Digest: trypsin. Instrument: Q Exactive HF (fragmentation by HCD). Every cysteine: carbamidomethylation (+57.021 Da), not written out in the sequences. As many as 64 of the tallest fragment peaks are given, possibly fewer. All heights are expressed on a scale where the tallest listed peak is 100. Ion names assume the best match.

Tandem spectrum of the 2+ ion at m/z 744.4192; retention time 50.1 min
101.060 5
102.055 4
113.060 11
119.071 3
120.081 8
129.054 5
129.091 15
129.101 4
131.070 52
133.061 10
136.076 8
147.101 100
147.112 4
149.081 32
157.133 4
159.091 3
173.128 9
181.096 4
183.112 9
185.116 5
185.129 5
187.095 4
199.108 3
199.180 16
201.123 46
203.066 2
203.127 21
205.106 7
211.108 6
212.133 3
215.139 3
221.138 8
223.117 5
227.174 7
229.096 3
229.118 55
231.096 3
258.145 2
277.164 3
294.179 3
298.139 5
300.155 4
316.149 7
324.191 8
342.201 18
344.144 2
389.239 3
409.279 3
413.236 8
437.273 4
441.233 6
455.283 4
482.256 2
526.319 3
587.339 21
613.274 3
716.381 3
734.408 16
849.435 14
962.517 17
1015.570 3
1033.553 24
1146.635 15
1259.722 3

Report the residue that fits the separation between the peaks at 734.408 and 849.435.
The distance between the peaks is 115.027, which fits the residue mass of aspartate (D), 115.027.

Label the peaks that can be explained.
147.112 = y1; 389.239 = y3; 587.339 = y5; 734.408 = y6; 849.435 = y7; 962.517 = y8; 1033.553 = y9; 1146.635 = y10; 1259.722 = y11; 229.118 = b2; 342.201 = b3; 455.283 = b4; 526.319 = b5; 129.101 = y1-H2O; 258.145 = y2-H2O; 211.108 = b2-H2O; 324.191 = b3-H2O; 437.273 = b4-H2O; 102.055 = a1; 201.123 = a2; 300.155 = internal ALD; 413.236 = internal IALD; 441.233 = internal PTLE; 120.081 = imm(F)

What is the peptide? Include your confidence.
1. EVIIALDFPTLEK, 99%